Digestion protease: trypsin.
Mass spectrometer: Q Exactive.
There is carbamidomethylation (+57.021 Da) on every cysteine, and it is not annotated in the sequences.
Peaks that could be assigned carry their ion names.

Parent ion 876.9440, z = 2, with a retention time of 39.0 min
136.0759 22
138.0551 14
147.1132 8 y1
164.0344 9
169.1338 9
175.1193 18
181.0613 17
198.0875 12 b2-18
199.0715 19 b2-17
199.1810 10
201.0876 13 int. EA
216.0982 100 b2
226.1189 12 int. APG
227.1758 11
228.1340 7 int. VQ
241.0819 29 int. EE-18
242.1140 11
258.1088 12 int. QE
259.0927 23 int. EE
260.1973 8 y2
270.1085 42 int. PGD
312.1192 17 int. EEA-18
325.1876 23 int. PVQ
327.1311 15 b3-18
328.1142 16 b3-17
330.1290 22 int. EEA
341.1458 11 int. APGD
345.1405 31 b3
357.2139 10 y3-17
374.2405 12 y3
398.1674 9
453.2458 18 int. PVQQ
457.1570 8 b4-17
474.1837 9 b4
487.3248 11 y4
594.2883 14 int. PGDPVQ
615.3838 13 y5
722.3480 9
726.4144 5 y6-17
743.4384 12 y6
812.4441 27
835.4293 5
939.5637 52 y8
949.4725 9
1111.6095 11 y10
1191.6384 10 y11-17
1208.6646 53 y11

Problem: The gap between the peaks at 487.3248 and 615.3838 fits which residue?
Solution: Observed 128.0590, residue mass 128.0586, matched to glutamine (Q).

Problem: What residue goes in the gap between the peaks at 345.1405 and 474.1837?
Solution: The gap comes to 129.0432. The residue that fits is glutamate (E), residue mass 129.0426.

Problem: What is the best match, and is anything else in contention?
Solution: SQEEAPGDPVQQLNLK, 99%

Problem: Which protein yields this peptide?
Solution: FERM domain containing kindlin 3 (FERMT3, A0A5F5PTW4), residues 386 to 401.

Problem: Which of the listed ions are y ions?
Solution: y1, y2, y3, y4, y5, y6, y8, y10 and y11.

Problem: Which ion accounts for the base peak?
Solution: The peak at m/z 216.0982 belongs to b2, i.e. the first 2 residues (SQ), charge 1+.

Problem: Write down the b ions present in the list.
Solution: b2, b3 and b4.